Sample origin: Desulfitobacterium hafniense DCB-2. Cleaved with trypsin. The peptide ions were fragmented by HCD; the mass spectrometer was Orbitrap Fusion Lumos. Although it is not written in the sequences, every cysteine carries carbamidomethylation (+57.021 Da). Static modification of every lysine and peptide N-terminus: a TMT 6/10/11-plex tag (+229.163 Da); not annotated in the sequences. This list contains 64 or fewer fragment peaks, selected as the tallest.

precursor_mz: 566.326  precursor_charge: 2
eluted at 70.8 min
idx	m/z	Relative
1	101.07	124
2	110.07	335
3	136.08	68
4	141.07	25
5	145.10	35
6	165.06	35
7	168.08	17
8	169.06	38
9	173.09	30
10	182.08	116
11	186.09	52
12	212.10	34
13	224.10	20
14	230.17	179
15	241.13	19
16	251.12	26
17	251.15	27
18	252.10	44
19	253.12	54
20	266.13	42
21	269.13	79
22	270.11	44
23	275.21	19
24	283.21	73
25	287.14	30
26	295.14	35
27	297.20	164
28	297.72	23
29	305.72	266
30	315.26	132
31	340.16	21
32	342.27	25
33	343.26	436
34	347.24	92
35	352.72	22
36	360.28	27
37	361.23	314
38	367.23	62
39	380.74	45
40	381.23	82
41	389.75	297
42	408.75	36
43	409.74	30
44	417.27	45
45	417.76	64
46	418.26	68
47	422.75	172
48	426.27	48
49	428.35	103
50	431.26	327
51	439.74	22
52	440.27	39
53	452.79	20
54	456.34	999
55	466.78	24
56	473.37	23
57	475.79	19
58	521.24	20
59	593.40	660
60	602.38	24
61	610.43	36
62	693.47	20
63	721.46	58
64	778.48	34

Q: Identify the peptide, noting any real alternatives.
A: LLHQGTAY
Probability correct: 99%

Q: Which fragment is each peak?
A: 101.07 (immonium Q) | 110.07 (immonium H) | 136.08 (immonium Y) | 145.10 (internal-TA-CO) | 173.09 (internal-TA) | 182.08 (y1) | 186.09 (internal-QG) | 230.17 (cleaved tag) | 251.15 (internal-LH) | 253.12 (y2) | 266.13 (internal-HQ) | 269.13 (internal-QGT-H2O) | 287.14 (internal-QGT) | 315.26 (a1) | 343.26 (b1) | 352.72 (b4-NH3++) | 361.23 (b4++) | 380.74 (b5-H2O++) | 381.23 (b5-NH3++) | 389.75 (b5++) | 428.35 (a2) | 431.26 (b6-H2O++) | 440.27 (b6++) | 456.34 (b2) | 466.78 (b7-H2O++) | 475.79 (b7++) | 521.24 (y5-H2O) | 593.40 (b3) | 693.47 (a4) | 721.46 (b4) | 778.48 (b5)

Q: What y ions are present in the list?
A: y1 and y2.